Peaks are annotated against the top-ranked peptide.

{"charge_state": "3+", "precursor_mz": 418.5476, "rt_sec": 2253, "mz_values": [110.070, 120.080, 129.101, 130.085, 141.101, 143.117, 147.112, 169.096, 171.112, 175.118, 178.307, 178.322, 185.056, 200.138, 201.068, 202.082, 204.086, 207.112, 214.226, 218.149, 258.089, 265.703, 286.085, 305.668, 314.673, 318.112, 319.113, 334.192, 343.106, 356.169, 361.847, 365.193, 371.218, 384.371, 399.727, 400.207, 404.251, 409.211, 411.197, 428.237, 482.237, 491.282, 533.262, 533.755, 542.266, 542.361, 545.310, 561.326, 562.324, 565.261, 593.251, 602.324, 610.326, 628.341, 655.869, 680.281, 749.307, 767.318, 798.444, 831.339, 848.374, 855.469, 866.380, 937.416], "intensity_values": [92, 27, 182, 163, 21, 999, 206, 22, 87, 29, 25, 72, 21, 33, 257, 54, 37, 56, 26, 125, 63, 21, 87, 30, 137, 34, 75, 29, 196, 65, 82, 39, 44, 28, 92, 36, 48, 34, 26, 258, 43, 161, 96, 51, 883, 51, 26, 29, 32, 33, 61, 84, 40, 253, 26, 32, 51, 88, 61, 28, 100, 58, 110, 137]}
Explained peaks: y1 147.112, y2 218.149, y4 404.251, y5 491.282, y6 628.341, y6²⁺ 314.673, y7²⁺ 371.218, y8 798.444, y8²⁺ 399.727, y9 855.469, y9²⁺ 428.237, y10²⁺ 542.266, y10³⁺ 361.847, b2 171.112, b9 937.416, y1-H2O 129.101, y1-NH3 130.085, y2-H2O 200.138, y6-H2O 610.326, y6-H2O²⁺ 305.668, y10-H2O²⁺ 533.262, y10-NH3²⁺ 533.755, a2 143.117, int. C(nem)G-CO 258.089, int. C(nem)G 286.085, int. C(nem)GG 343.106, int. GGIH 365.193, int. HSSV 411.197, immonium H 110.070
Putative peptide: GLC(nem)GGIHSSVAK
Chance of being right: 99%
Chemical formula: C53H88N16O17S
Monoisotopic mass: 1252.6234 Da
Mass error: -1.9 ppm
Matched intensity: 73%
Bonds covered: 10 of 11
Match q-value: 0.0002
Observed mass: 1252.621 Da

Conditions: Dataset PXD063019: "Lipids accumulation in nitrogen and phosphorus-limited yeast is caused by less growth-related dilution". Organisms in this study: Yarrowia lipolytica and Rhodotorula toruloides. The sample: strain: IFO0880; material: cells; method: label-free data-dependent acquisition, Orbitrap Fusion Lumos. Proteins were proteolysed with trypsin. Spectra were acquired by HCD fragmentation.